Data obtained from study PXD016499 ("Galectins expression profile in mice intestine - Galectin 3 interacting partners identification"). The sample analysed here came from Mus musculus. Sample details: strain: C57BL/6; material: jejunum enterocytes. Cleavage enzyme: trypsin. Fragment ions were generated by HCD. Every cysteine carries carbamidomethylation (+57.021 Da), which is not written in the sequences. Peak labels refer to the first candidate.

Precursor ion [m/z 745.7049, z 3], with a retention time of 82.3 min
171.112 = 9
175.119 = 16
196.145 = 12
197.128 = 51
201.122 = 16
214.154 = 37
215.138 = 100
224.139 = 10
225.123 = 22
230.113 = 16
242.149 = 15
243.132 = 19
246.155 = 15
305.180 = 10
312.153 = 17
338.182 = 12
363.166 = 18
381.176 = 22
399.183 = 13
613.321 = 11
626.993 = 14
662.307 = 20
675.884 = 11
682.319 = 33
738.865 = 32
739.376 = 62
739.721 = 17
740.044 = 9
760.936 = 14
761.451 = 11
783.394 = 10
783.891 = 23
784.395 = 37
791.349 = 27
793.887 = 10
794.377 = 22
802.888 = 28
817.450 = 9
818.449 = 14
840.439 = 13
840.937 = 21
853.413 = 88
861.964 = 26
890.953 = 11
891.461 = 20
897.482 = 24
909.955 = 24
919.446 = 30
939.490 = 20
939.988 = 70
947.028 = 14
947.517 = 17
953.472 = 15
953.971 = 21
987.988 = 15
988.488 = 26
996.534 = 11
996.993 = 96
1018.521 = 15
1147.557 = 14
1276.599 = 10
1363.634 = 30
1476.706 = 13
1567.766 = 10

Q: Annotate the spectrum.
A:
175.119  y1
246.155  y2
662.307  y6
791.349  y7
919.446  y8
1018.521  y9
1147.557  y10
1276.599  y11
1363.634  y12
682.319  y12++
1476.706  y13
738.865  y13++
802.888  y14++
853.413  y15++
909.955  y16++
953.472  y17++
996.993  y18++
243.132  b2
793.887  y14-H2O++
794.377  y14-NH3++
987.988  y18-H2O++
988.488  y18-NH3++
225.123  b2-H2O
312.153  b3-H2O
399.183  b4-H2O
613.321  b6-H2O
215.138  a2
201.122  IS internal
214.154  QL-CO internal
230.113  TQ internal
242.149  QL internal
953.971  y17++ isotope

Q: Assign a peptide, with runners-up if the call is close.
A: EISSLTQLSEEVKESAEEAR
Estimated probability: 0.99